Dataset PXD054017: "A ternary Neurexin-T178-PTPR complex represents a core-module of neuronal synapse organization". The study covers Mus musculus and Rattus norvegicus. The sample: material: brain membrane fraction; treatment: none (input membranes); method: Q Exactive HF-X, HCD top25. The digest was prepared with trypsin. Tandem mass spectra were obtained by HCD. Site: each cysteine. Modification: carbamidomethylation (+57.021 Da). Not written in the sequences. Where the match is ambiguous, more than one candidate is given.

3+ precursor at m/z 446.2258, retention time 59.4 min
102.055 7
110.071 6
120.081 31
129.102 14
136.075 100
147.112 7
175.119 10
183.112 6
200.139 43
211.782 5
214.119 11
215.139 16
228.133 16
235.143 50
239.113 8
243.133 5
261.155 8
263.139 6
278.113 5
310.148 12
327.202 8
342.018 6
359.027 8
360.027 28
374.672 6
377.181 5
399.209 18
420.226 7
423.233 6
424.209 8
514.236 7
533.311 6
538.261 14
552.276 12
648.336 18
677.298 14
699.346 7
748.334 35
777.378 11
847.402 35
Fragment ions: 175.119: y1 +R; 399.209: y3 +HS; 514.236: y4 +D; 677.298: y5 +Y; 748.334: y6 +A; 374.672: y6^2; 847.402: y7 +V; 424.209: y7^2; 263.139: b2 +YV; 377.181: b3 +N; 538.261: b9^2; 235.143: a2; 200.139: internal NI-28; 214.119: internal VN; 228.133: internal NI; 327.202: internal VNI; 110.071: imm H; 136.075: imm Y
Potential peptides:
* YVNIVAYDHSR: 0.99
Formula: C60H89N17O18; Calculated mass: 1335.6571 Da; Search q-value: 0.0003